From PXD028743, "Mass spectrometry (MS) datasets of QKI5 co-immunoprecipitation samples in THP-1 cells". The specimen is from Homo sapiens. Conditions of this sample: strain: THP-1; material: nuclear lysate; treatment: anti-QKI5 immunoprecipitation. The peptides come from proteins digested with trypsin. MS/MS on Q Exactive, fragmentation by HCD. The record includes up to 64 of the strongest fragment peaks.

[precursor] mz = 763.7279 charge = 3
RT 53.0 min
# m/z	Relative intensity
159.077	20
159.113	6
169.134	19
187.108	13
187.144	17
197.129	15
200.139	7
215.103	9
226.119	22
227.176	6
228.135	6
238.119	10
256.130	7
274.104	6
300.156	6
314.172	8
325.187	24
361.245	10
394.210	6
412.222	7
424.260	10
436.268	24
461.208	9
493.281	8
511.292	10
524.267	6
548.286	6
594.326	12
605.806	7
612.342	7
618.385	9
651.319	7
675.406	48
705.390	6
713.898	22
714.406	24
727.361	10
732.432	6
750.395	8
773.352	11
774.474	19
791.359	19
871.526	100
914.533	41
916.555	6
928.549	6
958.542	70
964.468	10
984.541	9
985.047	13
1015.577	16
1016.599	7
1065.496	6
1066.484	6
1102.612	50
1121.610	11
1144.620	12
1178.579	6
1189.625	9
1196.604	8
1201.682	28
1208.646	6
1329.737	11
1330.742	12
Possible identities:
1) DVVM(ox)TQTPASVSE(cam)PVGGTVTIK, probability 0.75
Measured neutral mass: 2288.162 Da
What each peak is: y3 +TIK at 361.245; y6 +GTV at 618.385; y7 +G at 675.406; y8 +V at 774.474; y9 +P at 871.526; y9²⁺ at 436.268; y11 +SE(cam) at 1144.620; b2 +DV at 215.103; b3 +V at 314.172; b4 +M(ox) at 461.208; b7 +TQT at 791.359; b7-CH4SO at 727.361; b7-H2O at 773.352; a2 at 187.108; internal-PAS-H2O at 238.119; internal-PAS at 256.130; internal-PVGGT at 412.222; internal-PVGGTV at 511.292